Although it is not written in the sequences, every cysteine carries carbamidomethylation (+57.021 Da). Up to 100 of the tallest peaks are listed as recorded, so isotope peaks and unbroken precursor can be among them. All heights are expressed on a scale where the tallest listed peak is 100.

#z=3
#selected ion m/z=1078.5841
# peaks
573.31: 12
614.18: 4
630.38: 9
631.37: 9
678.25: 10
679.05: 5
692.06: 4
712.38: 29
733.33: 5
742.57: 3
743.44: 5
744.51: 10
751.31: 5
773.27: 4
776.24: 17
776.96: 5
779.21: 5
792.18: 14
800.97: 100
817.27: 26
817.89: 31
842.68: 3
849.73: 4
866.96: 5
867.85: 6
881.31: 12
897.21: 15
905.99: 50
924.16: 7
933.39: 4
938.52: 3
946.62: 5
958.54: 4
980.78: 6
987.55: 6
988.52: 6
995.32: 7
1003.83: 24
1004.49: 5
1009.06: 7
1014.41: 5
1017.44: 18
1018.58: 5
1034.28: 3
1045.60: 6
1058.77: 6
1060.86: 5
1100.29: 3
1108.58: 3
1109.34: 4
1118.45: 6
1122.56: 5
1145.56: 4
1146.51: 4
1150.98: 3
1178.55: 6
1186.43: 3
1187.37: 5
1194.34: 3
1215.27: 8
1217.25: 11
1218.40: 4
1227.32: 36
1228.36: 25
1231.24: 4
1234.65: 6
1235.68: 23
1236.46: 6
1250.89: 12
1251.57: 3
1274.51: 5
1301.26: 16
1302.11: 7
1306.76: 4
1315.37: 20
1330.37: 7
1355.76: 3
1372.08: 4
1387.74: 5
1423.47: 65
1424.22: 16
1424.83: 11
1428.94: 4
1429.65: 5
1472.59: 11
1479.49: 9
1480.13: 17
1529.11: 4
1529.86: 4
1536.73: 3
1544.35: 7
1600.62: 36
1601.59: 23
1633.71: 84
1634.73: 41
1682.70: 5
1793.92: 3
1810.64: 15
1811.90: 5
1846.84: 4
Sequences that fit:
1. KFQTDIEAGQVGINVPIPVPLPFFSFTGSK (almost certain, 99%)
Formula: C153H233N35O42; Theoretical neutral mass: 3232.7172 Da; Mass error: +4.1 ppm; Matched intensity: 62%
Interpreted peaks: 712.38 y(13)++ | 733.33 b(6) | 773.27 y(7) | 792.18 b(15)-NH3++ or b(15)-H2O++ | 800.97 b(15)++ | 817.89 y(15)++ | 866.96 y(16)++ | 897.21 b(17)-H2O++ or b(17)-NH3++ | 905.99 b(17)++ | 933.39 b(8) | 1003.83 b(19)++ | 1009.06 y(19)++ | 1017.44 y(9) | 1018.58 y(9) isotope | 1118.45 b(10) | 1122.56 y(21)++ | 1150.98 y(22)++ | 1186.43 y(23)++ | 1217.25 b(11) | 1218.40 b(11) isotope | 1227.32 y(11) | 1228.36 y(11) isotope | 1231.24 b(23)++ | 1250.89 y(24)++ | 1274.51 b(12) | 1423.47 y(13) | 1472.59 b(27)++ | 1480.13 y(28)++ | 1536.73 y(14) | 1600.62 b(15) | 1601.59 b(15) isotope | 1633.71 y(15) | 1634.73 y(15) isotope | 1810.64 b(17) | 1846.84 y(17)

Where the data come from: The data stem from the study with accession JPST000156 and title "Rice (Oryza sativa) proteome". The sample was taken from Oryza sativa. Experimental condition: material: undifferentiated cultured cells; extract: tryptic digest; fraction: IEF fraction 4. The proteins underwent trypsin digestion. Source instrument: LTQ Orbitrap. Fragment tolerance: 0.5 m/z.